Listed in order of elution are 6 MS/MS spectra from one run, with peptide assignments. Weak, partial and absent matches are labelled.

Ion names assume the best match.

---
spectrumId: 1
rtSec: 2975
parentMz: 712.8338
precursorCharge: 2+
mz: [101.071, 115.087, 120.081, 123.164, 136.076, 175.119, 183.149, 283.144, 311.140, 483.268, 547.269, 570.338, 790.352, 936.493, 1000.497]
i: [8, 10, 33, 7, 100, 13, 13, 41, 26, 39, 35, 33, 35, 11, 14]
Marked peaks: y1 +R (175.119), y4 +PQM[Oxidation] (547.269), y7 +GAD (790.352), y9 +PI (1000.497), b2 +YF (311.140), y4-CH4SO (483.268), y9-CH4SO (936.493), a2 (283.144), Imm-Q (101.071), Imm-F (120.081), Imm-Y (136.076)
Peptide call: YFNPIGADPQM[Oxidation]R (prob. 0.90)

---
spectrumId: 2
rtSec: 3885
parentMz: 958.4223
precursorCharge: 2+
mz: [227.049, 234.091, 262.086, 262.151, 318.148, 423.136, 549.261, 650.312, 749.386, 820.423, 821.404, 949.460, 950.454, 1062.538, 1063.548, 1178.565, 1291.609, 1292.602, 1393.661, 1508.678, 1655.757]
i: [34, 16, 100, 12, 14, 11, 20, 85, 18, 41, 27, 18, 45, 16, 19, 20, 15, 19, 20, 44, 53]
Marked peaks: y2 +RS (262.151), y5 +GTE (549.261), y6 +T (650.312), y7 +V (749.386), y8 +A (820.423), y9 +E (949.460), y10 +L (1062.538), y12 +ND (1291.609), b2 +TC[Carbamidomethyl] (262.086), a2 (234.091), int C[Carbamidomethyl]FD (423.136), y10 isotope (1063.548), y12 isotope (1292.602)
Peptide call: TC[Carbamidomethyl]FDTNDLEAVTGTERS (prob. 0.99)

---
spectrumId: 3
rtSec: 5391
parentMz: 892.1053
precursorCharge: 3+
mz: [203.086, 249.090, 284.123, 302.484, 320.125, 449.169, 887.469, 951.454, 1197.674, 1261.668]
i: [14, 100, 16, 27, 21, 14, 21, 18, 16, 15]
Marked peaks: y9 (951.454), b2 +M[Oxidation]T (249.090), b3 +A (320.125), b4 +E (449.169), int PGE (284.123)
Peptide call: M[Oxidation]TAEGFDLLPGEHPIVPVM[Oxidation]FGDAAK (prob. 0.60)

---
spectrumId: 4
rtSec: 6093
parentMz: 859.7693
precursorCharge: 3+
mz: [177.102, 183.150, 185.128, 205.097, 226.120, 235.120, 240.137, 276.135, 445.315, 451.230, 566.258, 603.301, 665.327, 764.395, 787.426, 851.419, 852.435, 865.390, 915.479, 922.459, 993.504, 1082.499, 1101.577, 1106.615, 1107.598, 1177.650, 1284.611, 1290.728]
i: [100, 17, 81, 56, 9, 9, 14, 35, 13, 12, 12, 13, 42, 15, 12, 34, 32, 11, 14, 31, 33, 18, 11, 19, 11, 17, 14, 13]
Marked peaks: y4 (603.301), y6 +LA (787.426), y7 +Q (915.479), y8 +W (1101.577), b6 (665.327), b11 (1082.499)
Peptide call: LVDEAHAAM[Oxidation]AGPLLAWQLANQWR (prob. 0.90)

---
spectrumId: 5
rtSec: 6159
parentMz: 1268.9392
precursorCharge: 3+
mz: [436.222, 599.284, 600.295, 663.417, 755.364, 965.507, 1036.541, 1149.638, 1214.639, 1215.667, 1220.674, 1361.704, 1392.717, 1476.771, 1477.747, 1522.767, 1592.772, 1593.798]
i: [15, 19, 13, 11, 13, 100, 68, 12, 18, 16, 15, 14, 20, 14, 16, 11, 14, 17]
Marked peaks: y4 (436.222), y5 +Y (599.284), y7 +GV (755.364), y9 +PL (965.507), y10 +A (1036.541), y11 +I (1149.638), y12 +A (1220.674), y14 +GD (1392.717), y16 +AE (1592.772), b6 (663.417), b11 (1214.639), b12 +F (1361.704)
Peptide call: LTLVHVSSDYVFDGTNDDAYAEGDAIAPLGVYGMTK (prob. 0.90)

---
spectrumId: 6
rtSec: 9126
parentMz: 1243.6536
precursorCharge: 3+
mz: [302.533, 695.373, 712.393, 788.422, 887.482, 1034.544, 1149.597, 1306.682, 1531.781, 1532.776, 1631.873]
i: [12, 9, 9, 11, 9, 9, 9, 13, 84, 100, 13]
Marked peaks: y7 (788.422), y8 +V (887.482), y9 +F (1034.544), y10 +D (1149.597), y14 (1531.781), b8 (712.393), b8-NH3 (695.373), y14 isotope (1532.776)
Peptide call: ALANAGLTPVVLDDLSSGVASFVPEGVDFVQGSILDR (prob. 0.60)

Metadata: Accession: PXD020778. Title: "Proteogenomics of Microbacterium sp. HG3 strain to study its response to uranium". The sample under study is from Microbacterium sp. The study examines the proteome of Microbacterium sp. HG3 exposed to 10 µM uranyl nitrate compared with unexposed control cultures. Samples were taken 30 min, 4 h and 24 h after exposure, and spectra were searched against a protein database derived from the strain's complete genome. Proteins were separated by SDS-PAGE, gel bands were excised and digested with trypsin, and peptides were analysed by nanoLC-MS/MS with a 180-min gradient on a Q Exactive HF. Enzyme used for proteolysis: trypsin. These spectra were measured on Q Exactive HF.